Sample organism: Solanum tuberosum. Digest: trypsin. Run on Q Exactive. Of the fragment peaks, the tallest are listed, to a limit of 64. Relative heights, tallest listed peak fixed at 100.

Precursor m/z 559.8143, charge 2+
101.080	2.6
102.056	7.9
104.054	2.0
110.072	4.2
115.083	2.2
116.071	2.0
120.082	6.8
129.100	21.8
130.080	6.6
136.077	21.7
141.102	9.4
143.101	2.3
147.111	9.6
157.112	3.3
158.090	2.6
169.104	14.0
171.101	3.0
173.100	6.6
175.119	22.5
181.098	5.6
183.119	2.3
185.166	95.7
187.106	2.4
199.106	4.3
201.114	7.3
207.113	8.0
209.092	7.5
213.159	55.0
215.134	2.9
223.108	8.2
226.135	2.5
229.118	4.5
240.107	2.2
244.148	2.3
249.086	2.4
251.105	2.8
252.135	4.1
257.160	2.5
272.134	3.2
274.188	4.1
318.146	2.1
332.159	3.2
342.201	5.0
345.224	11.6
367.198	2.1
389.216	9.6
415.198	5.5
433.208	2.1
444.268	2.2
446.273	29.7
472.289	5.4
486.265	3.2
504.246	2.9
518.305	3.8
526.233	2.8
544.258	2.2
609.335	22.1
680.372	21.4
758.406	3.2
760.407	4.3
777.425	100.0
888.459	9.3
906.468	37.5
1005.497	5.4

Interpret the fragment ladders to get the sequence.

The precursor at m/z 559.8143 with charge 2+ has a neutral mass of 1117.614 Da.

Stepping through the y ions from the C-terminus, beginning from water plus a proton (19.018):
y1 175.119: +156.101 = R
y2 274.188: +99.069 = V
y3 345.224: +71.036 = A
y4 446.273: +101.049 = T
y5 609.335: +163.062 = Y
y6 680.372: +71.037 = A
y7 777.425: +97.053 = P
y8 906.468: +129.043 = E
Intact peptide (MH+) less the final y ion: 212.15 = a gap (could be L/I + V, in either order)

The b ions, taken from the N-terminus, build up from a proton (1.007):
b2 213.159: +212.152 = a gap (could be L/I + V, in either order)
b3 342.201: +129.042 = E

Result: {212.152}EPAYTAVR, incomplete where a mass is shown.

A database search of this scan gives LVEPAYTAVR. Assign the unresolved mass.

212.152 Da is LV, whose residues add up to 212.152.
Its calculated mass is 1117.613 Da, and the precursor gives 1117.614.

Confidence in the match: 99%
Marked peaks:
* 102.06 = imm(E)
* 136.08 = imm(Y)
* 158.09 = y1-NH3
* 175.12 = y1
* 185.17 = a2
* 213.16 = b2
* 229.12 = internal VE
* 257.16 = y2-NH3
* 274.19 = y2
* 332.16 = internal PAY
* 342.20 = b3
* 345.22 = y3
* 389.22 = y7 2+
* 433.21 = internal PAYT
* 446.27 = y4
* 504.25 = internal PAYTA
* 609.34 = y5
* 680.37 = y6
* 777.43 = y7
* 888.46 = y8-H2O
* 906.47 = y8